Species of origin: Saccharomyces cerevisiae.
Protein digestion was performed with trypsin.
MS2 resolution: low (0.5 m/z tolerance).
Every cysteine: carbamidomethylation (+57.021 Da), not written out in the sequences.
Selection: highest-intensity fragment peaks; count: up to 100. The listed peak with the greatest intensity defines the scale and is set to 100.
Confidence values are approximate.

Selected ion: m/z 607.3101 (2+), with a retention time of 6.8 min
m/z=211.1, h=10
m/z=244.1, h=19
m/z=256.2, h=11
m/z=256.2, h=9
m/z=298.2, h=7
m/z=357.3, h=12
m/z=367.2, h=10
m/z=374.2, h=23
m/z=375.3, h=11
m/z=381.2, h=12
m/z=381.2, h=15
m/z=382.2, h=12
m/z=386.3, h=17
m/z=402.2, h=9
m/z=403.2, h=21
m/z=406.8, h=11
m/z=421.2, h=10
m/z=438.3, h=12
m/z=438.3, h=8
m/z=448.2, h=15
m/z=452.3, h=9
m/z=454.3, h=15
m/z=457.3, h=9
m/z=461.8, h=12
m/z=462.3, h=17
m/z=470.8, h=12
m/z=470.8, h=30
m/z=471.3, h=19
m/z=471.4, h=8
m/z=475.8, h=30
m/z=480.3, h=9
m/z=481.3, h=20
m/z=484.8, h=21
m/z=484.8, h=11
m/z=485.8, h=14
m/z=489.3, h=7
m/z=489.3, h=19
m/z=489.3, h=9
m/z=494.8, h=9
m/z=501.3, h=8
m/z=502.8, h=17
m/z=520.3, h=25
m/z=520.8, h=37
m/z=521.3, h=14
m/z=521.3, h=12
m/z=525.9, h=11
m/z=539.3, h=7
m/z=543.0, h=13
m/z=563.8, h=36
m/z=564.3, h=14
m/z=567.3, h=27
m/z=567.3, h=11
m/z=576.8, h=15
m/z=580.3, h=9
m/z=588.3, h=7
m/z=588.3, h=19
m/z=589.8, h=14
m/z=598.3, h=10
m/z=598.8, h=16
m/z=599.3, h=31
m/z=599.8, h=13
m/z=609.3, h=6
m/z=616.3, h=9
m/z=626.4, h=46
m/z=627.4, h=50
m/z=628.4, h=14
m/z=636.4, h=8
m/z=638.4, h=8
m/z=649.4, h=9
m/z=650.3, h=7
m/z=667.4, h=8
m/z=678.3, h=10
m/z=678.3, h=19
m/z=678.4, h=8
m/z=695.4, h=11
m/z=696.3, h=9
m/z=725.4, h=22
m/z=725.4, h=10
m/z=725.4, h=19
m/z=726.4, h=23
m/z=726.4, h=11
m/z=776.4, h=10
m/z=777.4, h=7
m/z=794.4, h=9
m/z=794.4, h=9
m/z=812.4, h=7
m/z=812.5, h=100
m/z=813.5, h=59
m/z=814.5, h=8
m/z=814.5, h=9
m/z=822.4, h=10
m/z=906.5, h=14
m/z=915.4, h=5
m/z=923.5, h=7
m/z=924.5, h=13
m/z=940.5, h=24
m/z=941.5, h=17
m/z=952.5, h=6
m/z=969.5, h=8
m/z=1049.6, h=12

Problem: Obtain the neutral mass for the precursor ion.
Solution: 1212.606 Da. Working: subtract the proton mass 1.00728 from the m/z, then multiply by 2.

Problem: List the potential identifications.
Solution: SSVQSVHNEVK (0.99)

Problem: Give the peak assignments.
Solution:
ion	m/z
y7	812.5
y7 M+1	813.5
y5	626.4
y10 2+	563.8
y8	940.5
a4	374.2
y6 or b7	725.4
b6	588.3
b5-H2O or y4-H2O	471.3
y4 or b5	489.3
y8 M+1	941.5
y3-H2O	357.3
b10-H2O	1049.6
b3-H2O	256.2
y3	375.3
b8-NH3	822.4
p-H2O 2+	598.3
y7-H2O	794.4
b4	402.2
y8-NH3	923.5
y5-NH3	609.3

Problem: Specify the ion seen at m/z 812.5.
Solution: m/z 812.5 corresponds to y7, i.e. the last 7 residues (SVHNEVK), charge 1+.

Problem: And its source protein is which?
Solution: Transcription initiation factor TFIID subunit 2 (TAF2, P23255), residues 1171 to 1181.

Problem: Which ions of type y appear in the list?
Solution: y3, y5, y7, y8 and y10.

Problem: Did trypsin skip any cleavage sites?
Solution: None.